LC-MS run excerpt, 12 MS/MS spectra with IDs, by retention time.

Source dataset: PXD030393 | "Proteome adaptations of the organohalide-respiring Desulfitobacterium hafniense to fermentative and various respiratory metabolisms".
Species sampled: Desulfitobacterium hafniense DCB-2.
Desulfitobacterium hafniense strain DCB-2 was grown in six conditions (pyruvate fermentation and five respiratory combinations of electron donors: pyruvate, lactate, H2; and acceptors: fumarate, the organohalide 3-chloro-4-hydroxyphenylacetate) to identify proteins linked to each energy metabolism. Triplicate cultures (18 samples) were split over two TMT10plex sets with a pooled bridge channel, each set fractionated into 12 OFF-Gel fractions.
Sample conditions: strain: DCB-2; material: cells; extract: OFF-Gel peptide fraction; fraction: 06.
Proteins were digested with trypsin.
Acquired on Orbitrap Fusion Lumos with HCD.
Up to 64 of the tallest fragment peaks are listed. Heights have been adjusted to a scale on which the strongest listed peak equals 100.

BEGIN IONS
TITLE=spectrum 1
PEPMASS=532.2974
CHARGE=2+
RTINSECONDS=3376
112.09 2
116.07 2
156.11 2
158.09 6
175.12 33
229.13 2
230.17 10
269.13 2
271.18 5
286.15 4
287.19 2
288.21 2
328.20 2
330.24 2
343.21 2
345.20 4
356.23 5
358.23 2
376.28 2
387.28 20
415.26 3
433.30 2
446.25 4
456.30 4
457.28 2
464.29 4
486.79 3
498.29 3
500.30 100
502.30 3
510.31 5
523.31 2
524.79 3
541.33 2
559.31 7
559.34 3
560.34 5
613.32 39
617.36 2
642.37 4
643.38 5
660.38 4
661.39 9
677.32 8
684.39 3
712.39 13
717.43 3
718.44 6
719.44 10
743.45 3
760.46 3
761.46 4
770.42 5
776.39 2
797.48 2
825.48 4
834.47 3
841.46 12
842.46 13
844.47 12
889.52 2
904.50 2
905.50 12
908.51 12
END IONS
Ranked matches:
#1 (tmt)-GAGM(ox)DVLR, 0.99
Monoisotopic mass: 1062.5695 Da; Precursor error: +10.1 ppm; Measured neutral mass: 1062.580 Da
Fragment assignments:
112.09 → Imm-R-NH3
158.09 → y1-NH3
175.12 → y1
230.17 → cleaved tag
271.18 → y2-NH3
287.19 → b1
288.21 → y2
330.24 → a2
358.23 → b2
387.28 → y3
415.26 → b3
498.29 → b4-CH4SO
500.30 → precursor-CH4SO(2+)
502.30 → y4
613.32 → b5-CH4SO
642.37 → y6-CH4SO
677.32 → b5
712.39 → b6-CH4SO
776.39 → b6
825.48 → b7-CH4SO

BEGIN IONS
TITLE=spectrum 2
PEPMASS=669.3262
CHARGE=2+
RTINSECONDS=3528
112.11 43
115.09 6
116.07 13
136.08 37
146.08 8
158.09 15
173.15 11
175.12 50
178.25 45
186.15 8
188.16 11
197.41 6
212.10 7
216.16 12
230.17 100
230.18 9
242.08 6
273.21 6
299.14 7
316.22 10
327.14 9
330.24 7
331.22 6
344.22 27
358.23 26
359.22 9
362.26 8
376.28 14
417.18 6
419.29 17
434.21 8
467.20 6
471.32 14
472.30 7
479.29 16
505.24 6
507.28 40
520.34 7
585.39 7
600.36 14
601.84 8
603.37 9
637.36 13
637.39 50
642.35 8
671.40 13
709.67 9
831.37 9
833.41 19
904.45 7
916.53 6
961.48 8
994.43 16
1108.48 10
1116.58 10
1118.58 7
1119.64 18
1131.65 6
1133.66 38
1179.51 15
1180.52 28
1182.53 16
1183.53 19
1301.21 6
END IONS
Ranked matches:
#1 (tmt)-NYYYAGSDR, 0.99
Monoisotopic mass: 1336.6251 Da; Precursor error: +9.5 ppm; Measured neutral mass: 1336.638 Da
Fragment assignments:
136.08 → Imm-Y
158.09 → y1-NH3
175.12 → y1
230.17 → cleaved tag
316.22 → a1
344.22 → b1
417.18 → y4-NH3
434.21 → y4
479.29 → a2
505.24 → y5
507.28 → b2
642.35 → a3
831.37 → y7
833.41 → b4
904.45 → b5
961.48 → b6
994.43 → y8

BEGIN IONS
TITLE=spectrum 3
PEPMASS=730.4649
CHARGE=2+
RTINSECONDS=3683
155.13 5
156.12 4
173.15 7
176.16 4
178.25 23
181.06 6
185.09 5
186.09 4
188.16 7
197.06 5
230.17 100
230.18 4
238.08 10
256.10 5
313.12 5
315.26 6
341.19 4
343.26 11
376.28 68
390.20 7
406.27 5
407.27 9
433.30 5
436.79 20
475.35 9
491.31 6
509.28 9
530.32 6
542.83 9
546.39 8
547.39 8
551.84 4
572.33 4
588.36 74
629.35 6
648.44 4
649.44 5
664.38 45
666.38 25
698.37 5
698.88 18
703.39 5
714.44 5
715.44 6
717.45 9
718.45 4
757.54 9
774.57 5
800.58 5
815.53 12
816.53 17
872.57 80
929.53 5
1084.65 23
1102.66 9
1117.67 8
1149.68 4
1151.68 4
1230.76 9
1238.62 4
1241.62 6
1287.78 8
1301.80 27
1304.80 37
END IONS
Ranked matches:
#1 (tmt)-LGK(tmt)DPDK(tmt), 0.90
Monoisotopic mass: 1458.9015 Da; Precursor error: +9.4 ppm; Measured neutral mass: 1458.915 Da
Fragment assignments:
230.17 → cleaved tag
315.26 → a1
343.26 → b1
376.28 → y1
436.79 → b4(2+)
491.31 → y2
530.32 → int(GK(tmt)D)
542.83 → b6(2+)
588.36 → y3
703.39 → y4
757.54 → b3
872.57 → b4
1084.65 → b6
1117.67 → y6

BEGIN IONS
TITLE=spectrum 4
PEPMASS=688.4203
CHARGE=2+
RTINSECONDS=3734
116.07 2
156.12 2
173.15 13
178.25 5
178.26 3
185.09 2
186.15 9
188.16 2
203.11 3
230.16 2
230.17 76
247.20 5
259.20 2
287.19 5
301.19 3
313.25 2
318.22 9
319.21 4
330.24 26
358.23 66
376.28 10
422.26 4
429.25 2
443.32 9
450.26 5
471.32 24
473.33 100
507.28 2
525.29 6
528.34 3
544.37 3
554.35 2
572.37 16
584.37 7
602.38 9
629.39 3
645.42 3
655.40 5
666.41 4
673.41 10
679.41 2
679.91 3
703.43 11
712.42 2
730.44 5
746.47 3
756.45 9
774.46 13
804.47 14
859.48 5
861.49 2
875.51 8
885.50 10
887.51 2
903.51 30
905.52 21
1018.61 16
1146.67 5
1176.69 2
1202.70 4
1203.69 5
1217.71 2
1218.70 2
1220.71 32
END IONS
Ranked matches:
#1 (tmt)-QITTTEPK(tmt), 0.99
Monoisotopic mass: 1374.8124 Da; Precursor error: +9.9 ppm; Measured neutral mass: 1374.826 Da
Fragment assignments:
230.17 → cleaved tag
330.24 → a1
358.23 → b1
376.28 → y1
443.32 → a2
471.32 → b2
473.33 → y2
544.37 → a3
554.35 → b3-H2O
572.37 → b3
584.37 → y3-H2O
602.38 → y3
645.42 → a4
655.40 → b4-H2O
673.41 → b4
679.41 → precursor-H2O(2+)
679.91 → precursor-NH3(2+)
703.43 → y4
746.47 → a5
756.45 → b5-H2O
774.46 → b5
804.47 → y5
875.51 → a6
885.50 → b6-H2O
887.51 → y6-H2O
903.51 → b6
905.52 → y6
1018.61 → y7

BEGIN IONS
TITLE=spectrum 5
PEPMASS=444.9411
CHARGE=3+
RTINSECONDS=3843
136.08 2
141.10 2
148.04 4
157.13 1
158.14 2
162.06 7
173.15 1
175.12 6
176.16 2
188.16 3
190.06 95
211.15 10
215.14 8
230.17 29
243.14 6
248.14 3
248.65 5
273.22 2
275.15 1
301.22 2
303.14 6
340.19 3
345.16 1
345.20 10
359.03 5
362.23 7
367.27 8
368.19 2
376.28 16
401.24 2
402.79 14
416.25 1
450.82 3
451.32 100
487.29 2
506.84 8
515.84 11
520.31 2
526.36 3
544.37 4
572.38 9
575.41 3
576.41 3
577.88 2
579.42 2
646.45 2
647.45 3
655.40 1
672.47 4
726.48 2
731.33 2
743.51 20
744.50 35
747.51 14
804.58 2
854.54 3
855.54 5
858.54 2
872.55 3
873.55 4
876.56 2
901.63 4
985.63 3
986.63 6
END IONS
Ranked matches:
#1 (ac)-M(ox)IEPAK(tmt)K(tmt), 0.99
Monoisotopic mass: 1331.7889 Da; Precursor error: +9.5 ppm; Measured neutral mass: 1331.801 Da
Fragment assignments:
162.06 → a1
190.06 → b1
215.14 → int(IE-CO)
230.17 → cleaved tag
243.14 → int(IE)
275.15 → a2
301.22 → y4(3+)
303.14 → b2
340.19 → int(IEP)
367.27 → y2(2+)
368.19 → b3-CH4SO
376.28 → y1
402.79 → y3(2+)
451.32 → y4(2+)
506.84 → y5-H2O(2+)
515.84 → y5(2+)
526.36 → int(PAK(tmt))
572.38 → y6(2+)
655.40 → int(EPAK(tmt))
804.58 → y3
901.63 → y4

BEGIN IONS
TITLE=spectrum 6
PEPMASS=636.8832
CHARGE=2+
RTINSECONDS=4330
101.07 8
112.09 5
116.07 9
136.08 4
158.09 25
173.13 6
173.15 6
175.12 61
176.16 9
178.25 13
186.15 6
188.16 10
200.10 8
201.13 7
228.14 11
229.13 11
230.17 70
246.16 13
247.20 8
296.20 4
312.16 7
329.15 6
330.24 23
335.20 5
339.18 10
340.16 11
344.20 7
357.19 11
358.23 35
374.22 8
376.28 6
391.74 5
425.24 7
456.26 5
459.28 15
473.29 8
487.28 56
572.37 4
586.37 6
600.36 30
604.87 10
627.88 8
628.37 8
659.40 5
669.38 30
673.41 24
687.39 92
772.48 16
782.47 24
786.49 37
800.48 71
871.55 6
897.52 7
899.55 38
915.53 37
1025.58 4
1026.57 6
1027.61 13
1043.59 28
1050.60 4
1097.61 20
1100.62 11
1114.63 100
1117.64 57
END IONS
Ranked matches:
#1 (tmt)-QEISLVQAR, 0.99
Monoisotopic mass: 1271.7400 Da; Precursor error: +9.3 ppm; Measured neutral mass: 1271.752 Da
Fragment assignments:
101.07 → Imm-Q
112.09 → Imm-R-NH3
158.09 → y1-NH3
173.13 → int(IS-CO)
175.12 → y1
200.10 → int(QA)
201.13 → int(IS)
228.14 → int(VQ)
229.13 → y2-NH3
230.17 → cleaved tag
246.16 → y2
330.24 → a1
357.19 → y3-NH3
358.23 → b1
374.22 → y3
456.26 → y4-NH3
459.28 → a2
473.29 → y4
487.28 → b2
572.37 → a3
586.37 → y5
600.36 → b3
627.88 → precursor-H2O(2+)
628.37 → precursor-NH3(2+)
659.40 → a4
669.38 → b4-H2O
673.41 → y6
687.39 → b4
772.48 → a5
782.47 → b5-H2O
786.49 → y7
800.48 → b5
871.55 → a6
897.52 → y8-H2O
899.55 → b6
915.53 → y8
1027.61 → b7

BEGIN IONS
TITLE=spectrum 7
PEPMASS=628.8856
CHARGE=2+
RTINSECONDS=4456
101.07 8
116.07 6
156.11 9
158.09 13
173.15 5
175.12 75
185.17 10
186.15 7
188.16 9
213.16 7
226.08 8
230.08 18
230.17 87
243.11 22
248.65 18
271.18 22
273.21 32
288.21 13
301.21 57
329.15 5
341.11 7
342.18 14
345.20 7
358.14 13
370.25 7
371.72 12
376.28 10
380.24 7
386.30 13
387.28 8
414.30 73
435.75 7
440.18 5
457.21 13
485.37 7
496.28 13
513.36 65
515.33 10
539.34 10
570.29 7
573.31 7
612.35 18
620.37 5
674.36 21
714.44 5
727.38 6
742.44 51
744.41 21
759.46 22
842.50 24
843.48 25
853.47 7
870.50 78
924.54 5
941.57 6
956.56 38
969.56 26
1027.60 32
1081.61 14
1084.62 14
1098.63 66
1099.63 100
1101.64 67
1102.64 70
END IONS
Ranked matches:
#1 (tmt)-ALVDNQVIR, 0.99
Monoisotopic mass: 1255.7451 Da; Precursor error: +9.2 ppm; Measured neutral mass: 1255.757 Da
Fragment assignments:
101.07 → Imm-Q
158.09 → y1-NH3
175.12 → y1
185.17 → int(LV-CO)
213.16 → int(LV)
230.08 → int(DN)
230.17 → cleaved tag
243.11 → int(NQ)
271.18 → y2-NH3
273.21 → a1
288.21 → y2
301.21 → b1
329.15 → int(VDN)
342.18 → int(NQV)
358.14 → int(DNQ)
370.25 → y3-NH3
386.30 → a2
387.28 → y3
414.30 → b2
457.21 → int(VDNQ)
485.37 → a3
513.36 → b3
515.33 → y4
612.35 → y5-NH3
620.37 → precursor-NH3(2+)
714.44 → a5
727.38 → y6-NH3
742.44 → b5
744.41 → y6
842.50 → a6
843.48 → y7
853.47 → b6-NH3
870.50 → b6
941.57 → a7
956.56 → y8
969.56 → b7

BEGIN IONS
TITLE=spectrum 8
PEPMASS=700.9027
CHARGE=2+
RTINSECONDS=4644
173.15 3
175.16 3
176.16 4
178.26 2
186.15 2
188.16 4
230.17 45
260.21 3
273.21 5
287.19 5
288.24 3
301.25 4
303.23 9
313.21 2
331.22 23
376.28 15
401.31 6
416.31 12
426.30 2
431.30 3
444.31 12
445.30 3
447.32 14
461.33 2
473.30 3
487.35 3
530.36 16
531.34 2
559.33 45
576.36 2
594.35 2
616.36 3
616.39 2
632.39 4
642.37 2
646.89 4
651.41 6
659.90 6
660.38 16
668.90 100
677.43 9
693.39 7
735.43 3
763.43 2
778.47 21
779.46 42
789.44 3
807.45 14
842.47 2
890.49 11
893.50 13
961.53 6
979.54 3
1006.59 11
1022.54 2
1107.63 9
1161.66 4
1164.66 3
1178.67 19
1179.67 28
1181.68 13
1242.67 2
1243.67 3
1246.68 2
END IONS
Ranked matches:
#1 (tmt)-TIDTFM(ox)AK(tmt), 0.99
Monoisotopic mass: 1399.7787 Da; Precursor error: +8.7 ppm; Measured neutral mass: 1399.791 Da
Fragment assignments:
230.17 → cleaved tag
303.23 → a1
331.22 → b1
376.28 → y1
416.31 → a2
426.30 → b2-H2O
444.31 → b2
447.32 → y2
530.36 → y3-CH4SO
531.34 → a3
559.33 → b3
594.35 → y3
632.39 → a4
642.37 → b4-H2O
660.38 → b4
668.90 → precursor-CH4SO(2+)
677.43 → y4-CH4SO
778.47 → y5-CH4SO
779.46 → a5
789.44 → b5-H2O
807.45 → b5
842.47 → y5
890.49 → b6-CH4SO
893.50 → y6-CH4SO
961.53 → b7-CH4SO
1006.59 → y7-CH4SO

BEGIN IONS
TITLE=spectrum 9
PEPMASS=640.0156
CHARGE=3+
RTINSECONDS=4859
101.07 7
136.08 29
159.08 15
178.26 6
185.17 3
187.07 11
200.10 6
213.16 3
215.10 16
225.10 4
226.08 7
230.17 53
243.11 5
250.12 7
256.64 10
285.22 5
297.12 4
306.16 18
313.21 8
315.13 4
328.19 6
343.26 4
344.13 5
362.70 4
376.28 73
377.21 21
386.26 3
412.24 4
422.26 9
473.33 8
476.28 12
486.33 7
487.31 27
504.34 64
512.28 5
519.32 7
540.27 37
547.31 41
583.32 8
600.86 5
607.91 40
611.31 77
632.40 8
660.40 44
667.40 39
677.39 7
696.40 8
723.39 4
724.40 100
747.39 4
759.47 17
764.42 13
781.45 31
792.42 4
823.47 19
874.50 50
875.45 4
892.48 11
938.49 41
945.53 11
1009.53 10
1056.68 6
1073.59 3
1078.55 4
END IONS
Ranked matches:
#1 (tmt)-M(ox)YALVDAQNYQK(tmt), 0.99
Monoisotopic mass: 1917.0072 Da; Precursor error: +9.3 ppm; Measured neutral mass: 1917.025 Da
Fragment assignments:
101.07 → Imm-Q
136.08 → Imm-Y
159.08 → int(DA-CO)
185.17 → int(LV-CO)
187.07 → int(DA)
200.10 → int(AQ)
213.16 → int(LV)
215.10 → int(VD)
230.17 → cleaved tag
243.11 → int(QN)
315.13 → int(DAQ)
328.19 → int(LVD)
376.28 → y1
377.21 → b1
476.28 → b2-CH4SO
486.33 → y2-H2O
487.31 → y2-NH3
504.34 → y2
512.28 → a2
540.27 → b2
547.31 → b3-CH4SO
583.32 → a3
611.31 → b3
660.40 → b4-CH4SO
667.40 → y3
696.40 → a4
724.40 → b4
759.47 → b5-CH4SO
764.42 → y4-NH3
781.45 → y4
823.47 → b5
874.50 → b6-CH4SO
892.48 → y5-NH3
938.49 → b6
945.53 → b7-CH4SO
1009.53 → b7
1073.59 → b8-CH4SO
1078.55 → y7-NH3

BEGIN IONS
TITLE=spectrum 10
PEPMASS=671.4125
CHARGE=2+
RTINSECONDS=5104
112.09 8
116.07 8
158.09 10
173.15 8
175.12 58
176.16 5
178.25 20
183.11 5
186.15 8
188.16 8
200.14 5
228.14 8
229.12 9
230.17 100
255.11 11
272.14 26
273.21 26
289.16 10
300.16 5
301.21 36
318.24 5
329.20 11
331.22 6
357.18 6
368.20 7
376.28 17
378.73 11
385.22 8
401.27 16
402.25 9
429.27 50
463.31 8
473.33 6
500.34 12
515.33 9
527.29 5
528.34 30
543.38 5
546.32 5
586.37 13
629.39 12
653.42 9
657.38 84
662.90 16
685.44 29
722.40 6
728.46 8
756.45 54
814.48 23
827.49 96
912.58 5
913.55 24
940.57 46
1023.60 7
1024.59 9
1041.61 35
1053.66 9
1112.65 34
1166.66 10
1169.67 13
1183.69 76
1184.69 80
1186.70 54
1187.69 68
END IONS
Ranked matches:
#1 (tmt)-AQVEVALLNR, 0.99
Monoisotopic mass: 1340.7979 Da; Precursor error: +9.4 ppm; Measured neutral mass: 1340.810 Da
Fragment assignments:
112.09 → Imm-R-NH3
158.09 → y1-NH3
175.12 → y1
200.14 → int(QV-CO)
228.14 → int(QV)
229.12 → int(VE)
230.17 → cleaved tag
272.14 → y2-NH3
273.21 → a1
289.16 → y2
300.16 → int(EVA)
301.21 → b1
357.18 → int(QVE)
385.22 → y3-NH3
401.27 → a2
402.25 → y3
429.27 → b2
500.34 → a3
515.33 → y4
528.34 → b3
586.37 → y5
629.39 → a4
657.38 → b4
662.90 → precursor-NH3(2+)
685.44 → y6
728.46 → a5
756.45 → b5
814.48 → y7
827.49 → b6
912.58 → a7
913.55 → y8
940.57 → b7
1023.60 → y9-H2O
1024.59 → y9-NH3
1041.61 → y9
1053.66 → b8

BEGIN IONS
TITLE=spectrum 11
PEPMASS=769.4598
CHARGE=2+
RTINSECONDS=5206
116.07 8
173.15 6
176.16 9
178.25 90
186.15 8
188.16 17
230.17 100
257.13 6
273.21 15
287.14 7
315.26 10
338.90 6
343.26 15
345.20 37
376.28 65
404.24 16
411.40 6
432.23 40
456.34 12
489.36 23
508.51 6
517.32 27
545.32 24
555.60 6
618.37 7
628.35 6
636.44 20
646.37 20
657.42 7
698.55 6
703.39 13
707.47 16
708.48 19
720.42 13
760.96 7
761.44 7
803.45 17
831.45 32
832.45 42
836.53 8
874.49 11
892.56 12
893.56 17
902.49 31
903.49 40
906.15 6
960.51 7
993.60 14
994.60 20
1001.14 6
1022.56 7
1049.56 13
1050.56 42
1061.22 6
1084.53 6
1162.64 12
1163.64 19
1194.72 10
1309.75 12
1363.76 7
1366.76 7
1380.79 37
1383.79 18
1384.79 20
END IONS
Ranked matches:
#1 (tmt)-DSLTGQAFIK(tmt), 0.99
Monoisotopic mass: 1536.8917 Da; Precursor error: +8.6 ppm; Measured neutral mass: 1536.905 Da
Fragment assignments:
230.17 → cleaved tag
257.13 → int(GQA)
287.14 → int(TGQ)
345.20 → b1
376.28 → y1
404.24 → a2
432.23 → b2
489.36 → y2
517.32 → a3
545.32 → b3
618.37 → a4
628.35 → b4-H2O
636.44 → y3
646.37 → b4
703.39 → b5
707.47 → y4
803.45 → a6
831.45 → b6
874.49 → a7
892.56 → y6
902.49 → b7
993.60 → y7
1049.56 → b8
1162.64 → b9

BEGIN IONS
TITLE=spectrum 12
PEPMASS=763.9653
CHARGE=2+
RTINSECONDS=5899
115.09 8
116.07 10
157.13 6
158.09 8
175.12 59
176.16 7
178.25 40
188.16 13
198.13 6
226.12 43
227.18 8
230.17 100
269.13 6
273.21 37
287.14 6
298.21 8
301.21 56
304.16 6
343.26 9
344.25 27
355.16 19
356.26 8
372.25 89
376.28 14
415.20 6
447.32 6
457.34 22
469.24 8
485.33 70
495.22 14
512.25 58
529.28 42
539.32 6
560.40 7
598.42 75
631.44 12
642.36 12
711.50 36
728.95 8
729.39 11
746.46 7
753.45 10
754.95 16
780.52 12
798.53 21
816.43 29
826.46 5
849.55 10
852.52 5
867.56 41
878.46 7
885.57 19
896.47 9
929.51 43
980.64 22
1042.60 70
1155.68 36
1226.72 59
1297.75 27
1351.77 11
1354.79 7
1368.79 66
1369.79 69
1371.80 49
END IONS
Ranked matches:
#1 (tmt)-AAILLSSLPQER, 0.99
Monoisotopic mass: 1525.9031 Da; Precursor error: +8.5 ppm; Measured neutral mass: 1525.916 Da
Fragment assignments:
158.09 → y1-NH3
175.12 → y1
198.13 → int(PQ-CO)
226.12 → int(PQ)
227.18 → int(IL)
230.17 → cleaved tag
273.21 → a1
287.14 → y2-NH3
298.21 → int(AIL)
301.21 → b1
304.16 → y2
344.25 → a2
355.16 → int(PQE)
372.25 → b2
415.20 → y3-NH3
457.34 → a3
485.33 → b3
512.25 → y4-NH3
529.28 → y4
598.42 → b4
642.36 → y5
711.50 → b5
729.39 → y6
754.95 → precursor-H2O(2+)
780.52 → b6-H2O
798.53 → b6
816.43 → y7
867.56 → b7-H2O
885.57 → b7
929.51 → y8
980.64 → b8-H2O
1042.60 → y9
1155.68 → y10
1226.72 → y11